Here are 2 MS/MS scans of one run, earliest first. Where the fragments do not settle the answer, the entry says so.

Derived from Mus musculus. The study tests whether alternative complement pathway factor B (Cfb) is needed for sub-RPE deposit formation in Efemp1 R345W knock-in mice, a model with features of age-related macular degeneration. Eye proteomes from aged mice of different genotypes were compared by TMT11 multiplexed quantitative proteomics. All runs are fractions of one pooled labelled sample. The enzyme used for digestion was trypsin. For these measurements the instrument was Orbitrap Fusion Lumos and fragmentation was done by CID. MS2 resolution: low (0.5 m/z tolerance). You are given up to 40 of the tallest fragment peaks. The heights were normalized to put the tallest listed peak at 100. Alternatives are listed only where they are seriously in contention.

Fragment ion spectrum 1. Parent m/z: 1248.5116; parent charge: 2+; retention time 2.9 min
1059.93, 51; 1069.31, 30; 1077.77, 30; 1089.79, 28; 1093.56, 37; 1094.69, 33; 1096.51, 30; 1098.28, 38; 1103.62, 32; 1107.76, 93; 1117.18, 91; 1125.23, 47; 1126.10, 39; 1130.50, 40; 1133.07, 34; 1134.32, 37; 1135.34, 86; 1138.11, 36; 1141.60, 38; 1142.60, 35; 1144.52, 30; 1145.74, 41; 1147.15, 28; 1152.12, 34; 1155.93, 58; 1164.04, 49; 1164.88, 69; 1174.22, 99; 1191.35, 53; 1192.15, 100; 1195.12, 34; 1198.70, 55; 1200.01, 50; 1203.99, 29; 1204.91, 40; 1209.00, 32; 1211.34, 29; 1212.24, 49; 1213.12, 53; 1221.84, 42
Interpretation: no reliable match

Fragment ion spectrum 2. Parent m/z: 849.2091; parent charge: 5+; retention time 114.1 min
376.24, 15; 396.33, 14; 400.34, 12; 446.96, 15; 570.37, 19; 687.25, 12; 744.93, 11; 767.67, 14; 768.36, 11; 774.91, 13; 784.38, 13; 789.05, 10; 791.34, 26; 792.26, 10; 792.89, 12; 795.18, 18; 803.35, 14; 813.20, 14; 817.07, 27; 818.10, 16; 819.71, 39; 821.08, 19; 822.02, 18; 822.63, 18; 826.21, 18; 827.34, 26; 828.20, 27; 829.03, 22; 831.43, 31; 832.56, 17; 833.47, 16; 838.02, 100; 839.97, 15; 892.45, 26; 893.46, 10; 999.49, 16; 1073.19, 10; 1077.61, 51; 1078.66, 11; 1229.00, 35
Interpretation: no peptide assigned